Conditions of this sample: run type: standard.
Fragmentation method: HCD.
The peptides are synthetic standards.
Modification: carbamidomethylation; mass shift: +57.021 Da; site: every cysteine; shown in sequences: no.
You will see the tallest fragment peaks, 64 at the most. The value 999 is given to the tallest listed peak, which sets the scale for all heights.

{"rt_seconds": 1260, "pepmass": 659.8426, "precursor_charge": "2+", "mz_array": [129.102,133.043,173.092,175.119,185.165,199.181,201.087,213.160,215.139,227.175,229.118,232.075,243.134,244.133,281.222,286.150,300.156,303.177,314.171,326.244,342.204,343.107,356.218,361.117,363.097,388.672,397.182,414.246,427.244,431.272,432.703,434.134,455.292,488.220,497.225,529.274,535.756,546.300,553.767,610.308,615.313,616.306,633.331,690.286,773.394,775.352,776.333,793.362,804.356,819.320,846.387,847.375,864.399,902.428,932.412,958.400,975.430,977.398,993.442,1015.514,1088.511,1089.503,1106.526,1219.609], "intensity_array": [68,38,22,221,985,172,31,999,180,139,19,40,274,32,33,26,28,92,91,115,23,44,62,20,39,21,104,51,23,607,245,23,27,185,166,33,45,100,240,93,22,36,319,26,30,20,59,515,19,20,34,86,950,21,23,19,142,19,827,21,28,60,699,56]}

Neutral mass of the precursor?
1317.671 Da. Working: subtract the proton mass 1.00728 from the m/z, then multiply by 2.

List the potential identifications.
VLLEACSDKQR (very high)

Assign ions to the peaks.
133.043 -> imm C(cam) | 173.092 -> internal EA-CO | 175.119 -> y1 | 185.165 -> a2 | 199.181 -> internal LL-CO | 201.087 -> internal EA | 213.160 -> b2 | 215.139 -> internal LE-CO | 227.175 -> internal LL | 232.075 -> internal AC | 243.134 -> internal LE | 286.150 -> y2-NH3 | 303.177 -> y2 | 314.171 -> internal LEA | 326.244 -> b3 | 343.107 -> internal EAC-H2O | 356.218 -> internal LLE | 361.117 -> internal EAC | 363.097 -> internal CSD | 388.672 -> y6-NH3++ | 397.182 -> y6++ | 414.246 -> y3-NH3 | 431.272 -> y3 | 432.703 -> y7++ | 434.134 -> internal ACSD | 488.220 -> y8-H2O++ | 497.225 -> y8++ | 529.274 -> y4-NH3 | 546.300 -> y4 | 553.767 -> y9++ | 610.308 -> y10++ | 616.306 -> y5-NH3 | 633.331 -> y5 | 773.394 -> b7 | 775.352 -> y6-H2O | 776.333 -> y6-NH3 | 793.362 -> y6 | 846.387 -> y7-H2O | 847.375 -> y7-NH3 | 864.399 -> y7 | 975.430 -> y8-H2O | 993.442 -> y8 | 1088.511 -> y9-H2O | 1089.503 -> y9-NH3 | 1106.526 -> y9 | 1219.609 -> y10

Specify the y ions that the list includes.
y1, y2, y3, y4, y5, y6, y7, y8, y9 and y10.

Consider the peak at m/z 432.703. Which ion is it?
The m/z 432.703 peak is y7++, meaning the last 7 residues (ACSDKQR), charge 2+.

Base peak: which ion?
m/z 213.160 is identified as b2, representing the first 2 residues (VL), charge 1+.